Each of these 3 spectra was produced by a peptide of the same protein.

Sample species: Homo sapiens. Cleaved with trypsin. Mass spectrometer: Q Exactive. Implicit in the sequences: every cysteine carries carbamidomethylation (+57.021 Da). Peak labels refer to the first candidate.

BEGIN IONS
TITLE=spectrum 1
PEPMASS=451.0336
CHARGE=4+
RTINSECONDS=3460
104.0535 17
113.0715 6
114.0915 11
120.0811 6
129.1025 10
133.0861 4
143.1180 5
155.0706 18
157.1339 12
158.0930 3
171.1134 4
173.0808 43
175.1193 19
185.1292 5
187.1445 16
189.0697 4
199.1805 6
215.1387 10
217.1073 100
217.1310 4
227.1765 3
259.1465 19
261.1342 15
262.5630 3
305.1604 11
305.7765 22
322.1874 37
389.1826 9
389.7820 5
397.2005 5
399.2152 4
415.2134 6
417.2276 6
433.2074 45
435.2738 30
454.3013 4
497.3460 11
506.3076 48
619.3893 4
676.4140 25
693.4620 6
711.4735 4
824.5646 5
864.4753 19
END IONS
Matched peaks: 175.1193 = y1+ +R, 322.1874 = y2+ +F, 435.2738 = y3+ +L, 506.3076 = y4+ +A, 619.3893 = y5+ +L, 676.4140 = y6+ +G, 864.4753 = y8+ +GM, 497.3460 = b5+, 711.4735 = b7+ +LT, 824.5646 = b8+ +L, 158.0930 = y1-NH3+, 305.1604 = y2-NH3+, 693.4620 = b7-H2O+, 104.0535 = imm M, 120.0811 = imm F
ID: AKLIALTLLGMGLALFR - confident, 98%

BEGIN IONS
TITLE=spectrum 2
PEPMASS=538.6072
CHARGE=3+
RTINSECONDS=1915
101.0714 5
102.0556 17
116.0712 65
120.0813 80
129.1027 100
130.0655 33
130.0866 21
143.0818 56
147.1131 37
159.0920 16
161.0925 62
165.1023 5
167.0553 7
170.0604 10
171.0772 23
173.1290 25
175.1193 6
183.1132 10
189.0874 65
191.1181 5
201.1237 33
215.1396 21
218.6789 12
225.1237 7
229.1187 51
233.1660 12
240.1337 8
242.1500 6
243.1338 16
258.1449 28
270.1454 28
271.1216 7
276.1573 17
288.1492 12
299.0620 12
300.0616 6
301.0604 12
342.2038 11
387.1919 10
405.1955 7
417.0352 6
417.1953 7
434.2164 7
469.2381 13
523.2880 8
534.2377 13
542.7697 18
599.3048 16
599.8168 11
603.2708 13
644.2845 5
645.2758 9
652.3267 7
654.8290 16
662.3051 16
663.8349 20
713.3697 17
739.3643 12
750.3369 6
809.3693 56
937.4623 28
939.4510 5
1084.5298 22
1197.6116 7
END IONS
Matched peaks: 147.1131 = y1+ +K, 276.1573 = y2+ +E, 405.1955 = y3+ +E, 534.2377 = y4+ +E, 662.3051 = y5+ +Q, 809.3693 = y6+ +F, 937.4623 = y7+ +K, 469.2381 = y7++, 1084.5298 = y8+ +F, 542.7697 = y8++, 1197.6116 = y9+ +L, 599.3048 = y9++, 663.8349 = y10++ +E, 713.3697 = y11++ +V, 189.0874 = b2+ +ST, 417.1953 = b4+ +VE, 129.1027 = y1-H2O+, 130.0866 = y1-NH3+, 258.1449 = y2-H2O+, 130.0655 = y2-NH3++, 387.1919 = y3-H2O+, 644.2845 = y5-H2O+, 645.2758 = y5-NH3+, 654.8290 = y10-H2O++, 171.0772 = b2-H2O+, 270.1454 = b3-H2O+, 161.0925 = a2+, 173.1290 = TV-CO internal, 183.1132 = TV-H2O internal, 201.1237 = TV internal, 215.1396 = EL-CO internal, 225.1237 = EL-H2O internal, 229.1187 = VE internal, 243.1338 = EL internal, 342.2038 = VEL internal, 101.0714 = imm Q, 102.0556 = imm E, 120.0813 = imm F
ID: STVELFKFQEEEK - confident, 99%

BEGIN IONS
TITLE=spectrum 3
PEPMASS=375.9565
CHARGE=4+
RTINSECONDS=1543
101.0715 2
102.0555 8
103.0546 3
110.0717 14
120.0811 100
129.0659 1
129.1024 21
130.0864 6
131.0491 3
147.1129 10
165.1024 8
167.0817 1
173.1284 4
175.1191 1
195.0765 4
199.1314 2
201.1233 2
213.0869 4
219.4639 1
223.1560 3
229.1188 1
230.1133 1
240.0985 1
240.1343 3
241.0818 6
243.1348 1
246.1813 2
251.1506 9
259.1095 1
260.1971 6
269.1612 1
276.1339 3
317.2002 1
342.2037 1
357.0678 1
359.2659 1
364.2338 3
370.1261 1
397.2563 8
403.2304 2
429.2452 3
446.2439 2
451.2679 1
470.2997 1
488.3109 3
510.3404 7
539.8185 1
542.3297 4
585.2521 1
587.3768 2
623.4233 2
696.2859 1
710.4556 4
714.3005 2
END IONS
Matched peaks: 147.1129 = y1+ +K, 260.1971 = y2+ +L, 397.2563 = y3+ +H, 199.1314 = y3++, 510.3404 = y4+ +L, 623.4233 = y5+ +L, 710.4556 = y6+ +S, 276.1339 = b2+ +FQ, 129.1024 = y1-H2O+, 130.0864 = y1-NH3+, 539.8185 = y9-H2O++, 259.1095 = b2-NH3+, 173.1284 = SL-CO internal, 201.1233 = SL internal, 223.1560 = LH-CO internal, 251.1506 = LH internal, 364.2338 = LLH internal, 451.2679 = SLLH internal, 101.0715 = imm Q, 102.0555 = imm E, 110.0717 = imm H, 120.0811 = imm F
ID: FQEEEKSLLHLK - confident, 99%

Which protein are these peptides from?
Serum paraoxonase/arylesterase 1 (PON1, P27169).

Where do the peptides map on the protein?
AKLIALTLLGMGLALFR (2-18), STVELFKFQEEEK (139-151), FQEEEKSLLHLK (146-157).

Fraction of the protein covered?
Sequence coverage: 36/355 residues, 10%.